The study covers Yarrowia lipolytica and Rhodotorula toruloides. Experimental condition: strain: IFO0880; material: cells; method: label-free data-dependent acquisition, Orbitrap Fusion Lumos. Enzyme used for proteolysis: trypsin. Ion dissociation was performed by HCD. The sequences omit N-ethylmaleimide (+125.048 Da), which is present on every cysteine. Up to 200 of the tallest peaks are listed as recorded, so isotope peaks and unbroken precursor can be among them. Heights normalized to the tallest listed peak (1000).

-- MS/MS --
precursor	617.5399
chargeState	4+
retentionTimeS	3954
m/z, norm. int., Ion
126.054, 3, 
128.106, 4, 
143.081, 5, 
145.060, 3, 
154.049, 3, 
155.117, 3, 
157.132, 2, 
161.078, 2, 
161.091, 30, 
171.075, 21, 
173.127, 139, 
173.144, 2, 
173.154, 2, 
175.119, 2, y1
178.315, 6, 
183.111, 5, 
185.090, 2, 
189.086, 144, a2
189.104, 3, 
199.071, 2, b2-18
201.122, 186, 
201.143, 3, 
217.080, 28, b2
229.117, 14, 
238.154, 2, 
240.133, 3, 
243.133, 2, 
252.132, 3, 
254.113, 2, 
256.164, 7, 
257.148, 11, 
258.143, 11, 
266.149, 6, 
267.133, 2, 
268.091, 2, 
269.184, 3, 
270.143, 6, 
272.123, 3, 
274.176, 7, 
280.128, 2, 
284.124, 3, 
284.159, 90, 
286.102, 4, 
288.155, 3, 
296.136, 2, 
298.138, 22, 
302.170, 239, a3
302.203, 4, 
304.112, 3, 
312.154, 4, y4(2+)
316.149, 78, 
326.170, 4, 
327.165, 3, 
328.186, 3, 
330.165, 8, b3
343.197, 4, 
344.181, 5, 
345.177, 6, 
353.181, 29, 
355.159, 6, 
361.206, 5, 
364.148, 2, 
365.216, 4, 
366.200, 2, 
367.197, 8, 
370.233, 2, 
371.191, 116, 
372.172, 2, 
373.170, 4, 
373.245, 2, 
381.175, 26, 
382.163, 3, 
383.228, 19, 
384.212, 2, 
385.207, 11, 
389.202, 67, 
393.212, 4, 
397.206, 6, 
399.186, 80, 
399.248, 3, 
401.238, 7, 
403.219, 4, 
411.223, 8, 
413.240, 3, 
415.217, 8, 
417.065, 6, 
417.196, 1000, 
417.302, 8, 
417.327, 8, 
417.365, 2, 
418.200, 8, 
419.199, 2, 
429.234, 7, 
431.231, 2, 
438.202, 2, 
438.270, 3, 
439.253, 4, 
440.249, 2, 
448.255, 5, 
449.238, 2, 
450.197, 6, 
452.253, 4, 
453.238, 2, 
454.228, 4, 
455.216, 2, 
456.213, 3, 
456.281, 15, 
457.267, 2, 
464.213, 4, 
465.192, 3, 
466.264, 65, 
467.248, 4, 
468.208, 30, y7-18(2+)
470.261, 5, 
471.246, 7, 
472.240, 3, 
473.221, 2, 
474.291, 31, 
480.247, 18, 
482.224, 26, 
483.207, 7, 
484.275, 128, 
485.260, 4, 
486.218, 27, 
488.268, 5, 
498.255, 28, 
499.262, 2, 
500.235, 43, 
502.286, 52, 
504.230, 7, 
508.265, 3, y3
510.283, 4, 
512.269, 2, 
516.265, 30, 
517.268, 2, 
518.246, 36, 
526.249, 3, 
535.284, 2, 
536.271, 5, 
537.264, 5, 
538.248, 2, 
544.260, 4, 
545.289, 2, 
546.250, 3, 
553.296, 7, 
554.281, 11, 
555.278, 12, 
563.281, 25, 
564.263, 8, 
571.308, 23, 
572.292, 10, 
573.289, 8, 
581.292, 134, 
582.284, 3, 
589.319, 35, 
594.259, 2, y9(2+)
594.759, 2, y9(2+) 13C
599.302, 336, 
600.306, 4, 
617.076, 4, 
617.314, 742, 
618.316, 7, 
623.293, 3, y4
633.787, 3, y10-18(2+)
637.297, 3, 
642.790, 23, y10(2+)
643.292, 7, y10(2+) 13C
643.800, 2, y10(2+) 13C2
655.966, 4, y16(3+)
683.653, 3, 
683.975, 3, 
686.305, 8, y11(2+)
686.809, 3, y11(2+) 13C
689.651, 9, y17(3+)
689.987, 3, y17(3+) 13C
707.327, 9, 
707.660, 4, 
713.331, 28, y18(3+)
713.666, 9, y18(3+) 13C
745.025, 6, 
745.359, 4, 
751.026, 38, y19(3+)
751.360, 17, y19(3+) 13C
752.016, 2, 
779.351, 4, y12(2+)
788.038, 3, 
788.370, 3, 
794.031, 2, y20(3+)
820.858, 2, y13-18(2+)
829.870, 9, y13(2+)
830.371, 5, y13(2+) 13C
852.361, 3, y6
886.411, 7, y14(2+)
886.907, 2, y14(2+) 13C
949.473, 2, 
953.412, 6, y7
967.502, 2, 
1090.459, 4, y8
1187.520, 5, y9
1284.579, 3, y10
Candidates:
- SELATGHLTWSPPHTNDDFWR: 60%
Precursor neutral mass: 2466.130 Da